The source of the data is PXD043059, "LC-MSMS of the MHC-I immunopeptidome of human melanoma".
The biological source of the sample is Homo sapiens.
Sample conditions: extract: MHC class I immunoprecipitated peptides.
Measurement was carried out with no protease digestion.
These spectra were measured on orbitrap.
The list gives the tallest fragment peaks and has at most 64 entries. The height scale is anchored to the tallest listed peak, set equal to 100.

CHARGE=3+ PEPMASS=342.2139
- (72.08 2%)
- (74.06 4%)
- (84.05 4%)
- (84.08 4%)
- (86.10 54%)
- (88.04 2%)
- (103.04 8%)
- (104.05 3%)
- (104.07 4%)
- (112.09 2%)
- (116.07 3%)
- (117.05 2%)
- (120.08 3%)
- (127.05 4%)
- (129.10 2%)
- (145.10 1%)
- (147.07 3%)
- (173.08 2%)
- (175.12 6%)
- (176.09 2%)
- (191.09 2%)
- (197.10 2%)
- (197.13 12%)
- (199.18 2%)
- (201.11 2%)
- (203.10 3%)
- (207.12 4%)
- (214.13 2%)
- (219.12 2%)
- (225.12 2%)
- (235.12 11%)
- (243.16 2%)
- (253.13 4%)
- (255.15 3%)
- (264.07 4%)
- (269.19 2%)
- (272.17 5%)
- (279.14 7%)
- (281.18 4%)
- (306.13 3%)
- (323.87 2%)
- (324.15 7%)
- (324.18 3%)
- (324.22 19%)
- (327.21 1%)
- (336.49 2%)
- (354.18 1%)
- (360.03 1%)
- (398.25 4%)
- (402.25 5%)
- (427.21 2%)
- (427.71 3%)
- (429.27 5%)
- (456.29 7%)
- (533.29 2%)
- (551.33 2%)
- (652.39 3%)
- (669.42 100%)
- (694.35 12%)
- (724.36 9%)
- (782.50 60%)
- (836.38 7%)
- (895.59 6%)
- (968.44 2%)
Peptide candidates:
- ELIGRLAPR (0.99)
Modified residues: none; Formula: C45H81N15O12; Matched intensity: 57%; Cleavages seen: 6 of 8; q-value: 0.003; Neutral mass: 1023.620 Da
Interpreted peaks:
y6: 669.42
y7: 782.50
Imm-L/I: 86.10
y4: 456.29
y8: 895.59
y1: 175.12
y2: 272.17
Imm-E-H2O: 84.05
internal-GRLA: 398.25
y6-NH3: 652.39
y2-NH3: 255.15
b5-H2O: 551.33
Imm-R-NH3: 112.09
internal-GR: 214.13
b2-H2O: 225.12
internal-IGR: 327.21